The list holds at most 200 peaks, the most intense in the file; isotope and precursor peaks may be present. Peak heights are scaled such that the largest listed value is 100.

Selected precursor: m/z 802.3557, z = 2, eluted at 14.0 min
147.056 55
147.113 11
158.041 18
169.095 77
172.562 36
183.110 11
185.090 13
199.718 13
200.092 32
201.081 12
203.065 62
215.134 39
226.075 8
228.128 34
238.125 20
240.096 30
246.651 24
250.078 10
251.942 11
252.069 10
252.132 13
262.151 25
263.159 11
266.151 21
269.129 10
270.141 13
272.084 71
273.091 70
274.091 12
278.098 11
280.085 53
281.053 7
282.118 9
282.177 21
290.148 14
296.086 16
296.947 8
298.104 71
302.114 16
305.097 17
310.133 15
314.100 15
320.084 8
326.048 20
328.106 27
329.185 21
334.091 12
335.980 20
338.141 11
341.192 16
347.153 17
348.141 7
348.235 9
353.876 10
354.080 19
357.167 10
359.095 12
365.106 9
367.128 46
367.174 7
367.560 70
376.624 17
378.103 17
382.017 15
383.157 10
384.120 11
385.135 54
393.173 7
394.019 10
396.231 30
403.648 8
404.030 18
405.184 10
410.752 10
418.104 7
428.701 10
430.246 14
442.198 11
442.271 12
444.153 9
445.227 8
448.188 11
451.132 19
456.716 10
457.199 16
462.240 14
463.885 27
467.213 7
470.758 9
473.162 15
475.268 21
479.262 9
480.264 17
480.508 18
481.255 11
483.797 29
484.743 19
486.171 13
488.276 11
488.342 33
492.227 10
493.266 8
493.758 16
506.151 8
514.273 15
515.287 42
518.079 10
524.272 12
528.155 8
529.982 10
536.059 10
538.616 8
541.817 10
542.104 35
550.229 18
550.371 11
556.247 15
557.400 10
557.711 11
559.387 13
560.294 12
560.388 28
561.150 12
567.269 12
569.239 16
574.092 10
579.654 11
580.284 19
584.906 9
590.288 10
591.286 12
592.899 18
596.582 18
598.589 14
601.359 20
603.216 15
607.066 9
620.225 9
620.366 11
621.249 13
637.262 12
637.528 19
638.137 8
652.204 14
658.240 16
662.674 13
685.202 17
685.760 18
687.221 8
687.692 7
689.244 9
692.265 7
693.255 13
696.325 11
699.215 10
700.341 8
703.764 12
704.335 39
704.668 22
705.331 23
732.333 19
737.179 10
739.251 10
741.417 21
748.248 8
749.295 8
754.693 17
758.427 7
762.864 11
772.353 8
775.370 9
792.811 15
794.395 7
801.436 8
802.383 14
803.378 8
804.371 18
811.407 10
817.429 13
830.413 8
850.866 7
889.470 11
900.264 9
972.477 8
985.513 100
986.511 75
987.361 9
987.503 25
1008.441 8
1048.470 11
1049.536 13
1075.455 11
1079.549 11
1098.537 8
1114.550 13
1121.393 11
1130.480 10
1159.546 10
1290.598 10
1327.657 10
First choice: [+42.0106]-ASDC[+71.0371]EPALNQAESR (probable)
Peaks accounted for: 985.513: y(9) | 986.511: y(9) isotope | 298.104: b(3)-H2O | 704.335: y(6) | 262.151: y(2) | 987.503: y(9) 2nd isotope | 705.331: y(6) isotope | 484.743: y(9)-NH3++ | 462.240: y(4) | 1114.550: y(10) | 817.429: y(7) | 201.081: b(2) | 263.159: y(2) isotope | 590.288: y(5) | 493.266: y(9)++

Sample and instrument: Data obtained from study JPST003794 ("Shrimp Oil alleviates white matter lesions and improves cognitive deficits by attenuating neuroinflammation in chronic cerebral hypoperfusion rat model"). Recorded for this sample: organism: Rattus norvegicus; material: brain; group: V. Digested with trypsin.